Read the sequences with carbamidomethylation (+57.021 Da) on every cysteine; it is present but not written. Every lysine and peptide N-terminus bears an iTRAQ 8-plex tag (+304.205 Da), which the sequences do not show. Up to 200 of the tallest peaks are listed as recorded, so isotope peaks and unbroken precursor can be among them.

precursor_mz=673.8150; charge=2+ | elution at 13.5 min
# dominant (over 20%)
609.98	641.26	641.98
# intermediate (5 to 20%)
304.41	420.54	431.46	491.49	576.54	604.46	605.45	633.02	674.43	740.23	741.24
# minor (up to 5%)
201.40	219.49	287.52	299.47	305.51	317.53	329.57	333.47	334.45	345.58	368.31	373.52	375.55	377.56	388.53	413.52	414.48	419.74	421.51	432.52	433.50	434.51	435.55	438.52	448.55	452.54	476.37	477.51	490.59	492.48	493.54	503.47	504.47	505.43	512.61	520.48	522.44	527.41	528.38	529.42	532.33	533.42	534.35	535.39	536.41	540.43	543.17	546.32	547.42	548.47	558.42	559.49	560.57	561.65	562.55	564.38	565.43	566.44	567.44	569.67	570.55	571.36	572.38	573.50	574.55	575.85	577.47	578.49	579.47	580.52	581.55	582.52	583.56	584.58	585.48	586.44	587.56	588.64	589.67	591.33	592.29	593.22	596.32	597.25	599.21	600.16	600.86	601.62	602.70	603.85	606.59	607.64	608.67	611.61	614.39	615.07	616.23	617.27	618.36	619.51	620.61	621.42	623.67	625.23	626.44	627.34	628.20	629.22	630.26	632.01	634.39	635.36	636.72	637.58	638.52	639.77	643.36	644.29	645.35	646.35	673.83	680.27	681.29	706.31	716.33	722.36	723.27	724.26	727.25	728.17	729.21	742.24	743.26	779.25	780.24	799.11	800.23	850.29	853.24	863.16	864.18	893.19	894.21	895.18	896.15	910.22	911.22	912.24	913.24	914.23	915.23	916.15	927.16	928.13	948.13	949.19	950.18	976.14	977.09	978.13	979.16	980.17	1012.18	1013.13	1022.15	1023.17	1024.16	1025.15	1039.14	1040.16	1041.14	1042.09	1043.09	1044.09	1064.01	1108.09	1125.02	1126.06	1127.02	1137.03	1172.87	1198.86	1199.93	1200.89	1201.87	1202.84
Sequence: DM[+15.9949]SM[+15.9949]LEER
Confidence in the match: 90%
Modified residues: oxidation on M2 and oxidation on M4
Elemental formula: C46[13C]7H91N14[15N]O21S2
Matched intensity: 3%
From protein: Cytoskeleton-associated protein 5 (Ckap5, A0A8I6ALB1)
Location: 1412-1419
Measured neutral mass: 1345.615 Da
Residues whose order the peaks leave open: M2-M4, L5-E6, E7-R8
Ion assignments:
mz,ion
304.41,y2
420.54,b1
421.51,b1 iso1
546.32,y4
547.42,y4 iso1

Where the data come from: Species: Rattus rattus. The sample: material: INS-1E insulinoma cells; strain: INS-1E. Protein cleavage by trypsin. Which instrument and fragmentation? LTQ Orbitrap Velos and CID. Fragments were measured at unit resolution, so match them within 0.5 m/z.